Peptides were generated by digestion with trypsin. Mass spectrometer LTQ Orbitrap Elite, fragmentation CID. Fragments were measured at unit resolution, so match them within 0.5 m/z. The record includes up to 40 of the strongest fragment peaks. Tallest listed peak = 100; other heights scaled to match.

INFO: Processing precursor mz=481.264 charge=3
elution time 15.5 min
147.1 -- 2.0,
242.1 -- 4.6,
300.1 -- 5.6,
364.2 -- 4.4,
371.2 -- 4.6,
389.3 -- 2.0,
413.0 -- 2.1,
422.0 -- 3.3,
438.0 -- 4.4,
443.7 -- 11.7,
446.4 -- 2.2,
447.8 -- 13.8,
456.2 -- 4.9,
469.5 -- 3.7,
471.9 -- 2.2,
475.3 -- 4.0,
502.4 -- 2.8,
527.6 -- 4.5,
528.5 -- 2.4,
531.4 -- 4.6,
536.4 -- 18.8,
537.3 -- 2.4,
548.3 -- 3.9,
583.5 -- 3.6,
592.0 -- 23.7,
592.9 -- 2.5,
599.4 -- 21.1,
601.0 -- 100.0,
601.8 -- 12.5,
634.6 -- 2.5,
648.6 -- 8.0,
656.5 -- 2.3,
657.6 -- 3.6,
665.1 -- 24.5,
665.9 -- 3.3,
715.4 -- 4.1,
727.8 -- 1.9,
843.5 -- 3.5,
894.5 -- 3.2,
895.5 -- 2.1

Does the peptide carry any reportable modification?
Nope.

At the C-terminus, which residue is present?
K, lysine.

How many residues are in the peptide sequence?
It contains 12 residues.

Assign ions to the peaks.
147.1 = y1 | 389.3 = y3 | 502.4 = y4 | 599.4 = y5 | 843.5 = b7 | 648.6 = b11 2+ | 371.2 = y3-H2O

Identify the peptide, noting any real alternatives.
  HHPLTQEPLIEK, probability 98%

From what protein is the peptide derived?
Chromosome recombinase subunit A (ccrA, A0A222UBY1), residues 74 to 85.

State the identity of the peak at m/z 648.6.
m/z 648.6 is identified as b11 2+, representing the first 11 residues (HHPLTQEPLIE), charge 2+.

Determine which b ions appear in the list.
b7 and b11.

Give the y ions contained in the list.
y1, y3, y4 and y5.